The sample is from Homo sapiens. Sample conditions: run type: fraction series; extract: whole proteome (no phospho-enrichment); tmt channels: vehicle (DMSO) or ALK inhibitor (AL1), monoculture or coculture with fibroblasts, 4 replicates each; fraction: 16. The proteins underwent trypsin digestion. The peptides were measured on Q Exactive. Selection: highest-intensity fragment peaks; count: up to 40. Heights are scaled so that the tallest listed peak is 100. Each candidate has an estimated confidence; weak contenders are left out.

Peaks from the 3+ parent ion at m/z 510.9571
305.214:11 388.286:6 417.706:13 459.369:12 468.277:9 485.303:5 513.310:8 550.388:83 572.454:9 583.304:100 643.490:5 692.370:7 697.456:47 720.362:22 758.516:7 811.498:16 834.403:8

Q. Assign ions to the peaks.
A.
583.304 b2
550.388 y2
697.456 y3
720.362 b3
811.498 y4
417.706 b4 2+
305.214 intact tag
468.277 b1
834.403 b4
692.370 a3

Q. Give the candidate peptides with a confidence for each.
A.
1. [+304.2071]-YDHNFVK[+304.2071] - 0.99

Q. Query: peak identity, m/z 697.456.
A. m/z: 697.456 | Ion: y3 | Description: the last 3 residues (FVK), charge 1+

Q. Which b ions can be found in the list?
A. b1, b2, b3 and b4.

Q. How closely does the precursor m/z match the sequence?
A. From the calculated m/z, 510.9569, an error of +0.5 ppm follows.